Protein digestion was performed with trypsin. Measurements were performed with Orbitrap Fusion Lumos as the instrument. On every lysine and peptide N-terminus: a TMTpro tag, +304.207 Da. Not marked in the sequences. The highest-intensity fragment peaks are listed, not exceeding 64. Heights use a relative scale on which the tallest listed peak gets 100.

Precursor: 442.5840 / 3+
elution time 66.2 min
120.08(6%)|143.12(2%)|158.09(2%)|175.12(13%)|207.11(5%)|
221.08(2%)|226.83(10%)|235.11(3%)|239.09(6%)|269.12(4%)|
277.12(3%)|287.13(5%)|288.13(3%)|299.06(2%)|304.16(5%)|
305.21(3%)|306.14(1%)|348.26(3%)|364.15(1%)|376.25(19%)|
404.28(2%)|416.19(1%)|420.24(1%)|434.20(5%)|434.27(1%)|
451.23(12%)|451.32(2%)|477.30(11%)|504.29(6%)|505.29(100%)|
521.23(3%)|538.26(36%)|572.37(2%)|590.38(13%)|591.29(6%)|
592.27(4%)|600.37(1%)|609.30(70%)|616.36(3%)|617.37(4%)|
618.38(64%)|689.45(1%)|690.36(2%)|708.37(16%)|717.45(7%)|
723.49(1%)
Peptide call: AEIVASFER
Probability correct: 0.99
Lower-ranked matches: -
Modifications: only the fixed ones
Precursor mass error: -0.7 ppm
Cleavages seen: 8 of 8
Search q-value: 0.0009
Matched peaks:
120.08,imm. F
158.09,y1-NH3
175.12,y1
207.11,SF-CO internal
235.11,SF internal
277.12,FE internal
287.13,y2-NH3
288.13,ASF-H2O internal
304.16,y2
305.21,tag ion
306.14,ASF internal
348.26,a1
364.15,SFE internal
376.25,b1
434.20,y3-NH3
451.23,y3
477.30,a2
505.29,b2
521.23,y4-NH3
538.26,y4
590.38,a3
591.29,y5-H2O
592.27,y5-NH3
600.37,b3-H2O
609.30,y5
618.38,b3
689.45,a4
690.36,y6-H2O
708.37,y6
717.45,b4